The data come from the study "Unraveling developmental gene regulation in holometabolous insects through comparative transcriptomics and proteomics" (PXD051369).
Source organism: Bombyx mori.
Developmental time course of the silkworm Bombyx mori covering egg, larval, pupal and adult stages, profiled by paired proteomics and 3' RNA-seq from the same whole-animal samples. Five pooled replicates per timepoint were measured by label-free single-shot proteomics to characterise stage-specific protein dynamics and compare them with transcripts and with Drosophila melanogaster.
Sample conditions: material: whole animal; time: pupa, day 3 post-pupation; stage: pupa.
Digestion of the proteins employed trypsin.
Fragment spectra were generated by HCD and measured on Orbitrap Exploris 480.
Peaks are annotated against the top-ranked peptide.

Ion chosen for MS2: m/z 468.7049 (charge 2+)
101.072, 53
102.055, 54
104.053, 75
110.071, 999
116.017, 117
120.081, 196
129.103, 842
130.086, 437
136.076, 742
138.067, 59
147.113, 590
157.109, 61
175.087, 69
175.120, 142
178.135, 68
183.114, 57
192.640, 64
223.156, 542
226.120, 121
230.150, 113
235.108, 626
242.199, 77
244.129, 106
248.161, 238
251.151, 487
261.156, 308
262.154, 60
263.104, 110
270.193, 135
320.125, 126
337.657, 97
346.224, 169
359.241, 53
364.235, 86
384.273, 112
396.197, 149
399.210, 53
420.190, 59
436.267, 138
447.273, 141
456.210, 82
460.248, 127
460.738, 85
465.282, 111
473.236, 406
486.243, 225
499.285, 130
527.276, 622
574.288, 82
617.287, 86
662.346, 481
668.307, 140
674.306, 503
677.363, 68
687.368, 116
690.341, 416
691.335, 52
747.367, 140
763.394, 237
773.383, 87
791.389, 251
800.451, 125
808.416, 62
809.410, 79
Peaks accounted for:
* 110.071 = Imm-H
* 235.108 = a(2)
* 674.306 = y(6)
* 486.243 = y(4)
* 120.081 = Imm-F
* 175.120 = y(1)
* 320.125 = b(3)
* 263.104 = b(2)
* 337.657 = y(6)++
* 617.287 = y(5)
* 104.053 = Imm-M
* 157.109 = y(1)-H2O
* 262.154 = y(2)
* 399.210 = y(3)
First choice: DFGMSHSR (near certain)
Modified residues: none | Molecular formula: C38H57N13O13S | Monoisotopic mass: 935.3919 Da | Bond coverage: 6 of 7 | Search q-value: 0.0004 | Organism: Bombyx mori | Observed mass: 935.395 Da | Order taken from the database: D1-F2
Another precursor seems to contribute: HLLTPDNK [z=2] - y(1) 147.113, b(2) 251.151, y(2) 261.156, b(3) 364.235, b(4) 465.282, y(4) 473.236, y(5) 574.288, b(6) 677.363, y(6) 687.368, y(7) 800.451